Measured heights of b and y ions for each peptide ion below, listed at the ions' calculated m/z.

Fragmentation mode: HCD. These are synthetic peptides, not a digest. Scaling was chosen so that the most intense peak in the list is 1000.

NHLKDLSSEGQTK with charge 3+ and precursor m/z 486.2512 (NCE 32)
147.113		310 = y1
248.160		240 = y2
304.661		40 = b5++
325.161		40 = y6++
361.203		50 = b6++
376.219		80 = y3
404.719		100 = b7++
433.241		610 = y4
448.235		90 = b8++
493.288		50 = b4
546.780		30 = y10++
562.283		460 = y5
608.315		290 = b5
649.315		1000 = y6
671.852		100 = y12++
721.399		150 = b6
736.347		780 = y7
808.431		90 = b7
849.431		50 = y8
964.458		30 = y9
1081.527		30 = b10

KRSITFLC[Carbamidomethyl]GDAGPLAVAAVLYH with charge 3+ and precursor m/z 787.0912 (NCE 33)
156.077		1000 = y1
285.203		30 = b2
319.140		520 = y2
367.221		30 = b6++
372.235		10 = b3
423.763		50 = b7++
432.224		280 = y3
485.319		50 = b4
503.779		40 = b8++
527.308		90 = y10++
531.293		130 = y4
532.289		60 = b9++
586.367		40 = b5
589.803		300 = b10++
602.330		180 = y5
625.322		70 = b11++
653.832		120 = b12++
673.367		320 = y6
702.359		90 = b13++
733.436		110 = b6
758.901		90 = b14++
772.435		230 = y7
794.419		120 = b15++
843.472		220 = y8
843.953		50 = b16++
846.520		160 = b7
879.472		40 = b17++
914.991		40 = b18++
956.556		60 = y9
964.525		20 = b19++
1006.550		20 = b8
1053.609		90 = y10
1063.572		20 = b9
1110.631		60 = y11
1178.599		140 = b10
1181.668		20 = y12
1249.636		70 = b11
1306.657		140 = b12

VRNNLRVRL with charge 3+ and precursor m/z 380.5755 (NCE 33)
132.102		128 = y1
242.635		70 = b4++
256.177		209 = b2
272.190		105 = y4++
288.203		151 = y2
328.732		58 = y5++
370.220		267 = b3
377.228		465 = b6++
385.753		81 = y6++
387.271		698 = y3
426.762		128 = b7++
442.775		616 = y7++
484.263		1000 = b4
504.812		47 = b8++
597.347		163 = b5

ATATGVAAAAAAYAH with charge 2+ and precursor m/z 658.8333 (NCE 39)
156.077		1000 = y1
173.092		360 = b2
227.114		580 = y2
244.129		50 = b3
345.177		40 = b4
390.177		310 = y3
402.198		50 = b5
461.214		180 = y4
501.267		20 = b6
532.251		110 = y5
572.304		20 = b7
603.289		80 = y6
674.326		70 = y7
745.363		70 = y8
816.400		80 = y9
915.468		10 = y10
972.490		20 = y11

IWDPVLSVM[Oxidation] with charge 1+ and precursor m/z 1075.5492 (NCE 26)
166.053		90 = y1
265.122		100 = y2
300.171		40 = b2
352.154		130 = y3
415.198		210 = b3
465.238		470 = y4
512.250		130 = b4
564.306		20 = y5
611.319		580 = b5
661.359		1000 = y6
724.403		1000 = b6
776.386		250 = y7
811.435		380 = b7
910.503		310 = b8
962.465		20 = y8

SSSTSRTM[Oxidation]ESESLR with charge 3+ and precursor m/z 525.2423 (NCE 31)
175.071		190 = b2
375.235		50 = y3
504.278		50 = y4
562.772		30 = y9++
591.310		60 = y5
606.284		230 = b6
656.812		370 = y11++
700.328		1000 = y12++
720.352		40 = y6
743.844		140 = y13++

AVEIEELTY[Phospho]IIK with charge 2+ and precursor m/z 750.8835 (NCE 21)
147.113		290 = y1
171.113		510 = b2
260.197		150 = y2
300.155		860 = b3
373.281		180 = y3
413.239		430 = b4
542.282		310 = b5
544.767		60 = y8++
601.309		150 = y9++
616.311		400 = y4
665.831		850 = y10++
671.325		290 = b6
715.365		90 = y11++
717.358		580 = y5
784.409		220 = b7
830.442		490 = y6
885.456		140 = b8
959.485		570 = y7
1088.527		1000 = y8
1128.486		70 = b9
1201.612		690 = y9
1241.570		140 = b10
1330.654		330 = y10
1354.654		170 = b11

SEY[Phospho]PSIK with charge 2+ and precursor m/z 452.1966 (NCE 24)
147.113		150 = y1
217.082		490 = b2
260.197		30 = y2
347.229		40 = y3
408.681		120 = y6++
444.282		610 = y4
460.112		360 = b3
644.196		30 = b5
687.311		1000 = y5
757.280		20 = b6
816.354		100 = y6

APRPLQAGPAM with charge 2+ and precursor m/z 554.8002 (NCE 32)
150.058		250 = y1
169.097		140 = b2
221.095		40 = y2
318.148		300 = y3
325.198		100 = b3
332.200		60 = b6++
367.719		80 = b7++
375.170		110 = y4
396.230		240 = b8++
422.251		30 = b4
444.756		170 = b9++
446.207		30 = y5
480.275		40 = b10++
535.335		80 = b5
663.394		270 = b6
734.431		230 = b7
784.402		30 = y8
791.452		1000 = b8
940.503		20 = y9
959.542		150 = b10

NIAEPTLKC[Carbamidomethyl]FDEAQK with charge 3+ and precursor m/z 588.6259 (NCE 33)
138.089		10 = y2++
147.113		210 = y1
228.134		360 = b2
275.171		90 = y2
299.171		90 = b3
346.208		140 = y3
449.192		20 = y7++
475.251		160 = y4
513.240		70 = y8++
569.782		70 = y9++
590.278		90 = y5
620.306		80 = y10++
626.314		20 = b6
668.832		1000 = y11++
733.353		50 = y12++
737.346		120 = y6
768.872		390 = y13++
825.414		10 = y14++
897.377		330 = y7
1025.472		180 = y8
1138.556		80 = y9
1239.604		50 = y10
1336.657		80 = y11

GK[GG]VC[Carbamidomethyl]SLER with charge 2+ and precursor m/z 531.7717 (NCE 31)
175.119		90 = y1
300.167		160 = b2
304.162		40 = y2
399.235		110 = b3
417.246		40 = y3
503.261		150 = y7++
504.278		150 = y4
559.266		10 = b4
646.298		20 = b5
664.308		610 = y5
763.377		1000 = y6
888.424		10 = b7

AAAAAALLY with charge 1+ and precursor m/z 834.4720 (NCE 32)
143.081		60 = b2
214.119		340 = b3
285.156		560 = b4
295.165		70 = y2
356.193		1000 = b5
427.230		960 = b6
540.314		340 = b7
653.398		20 = b8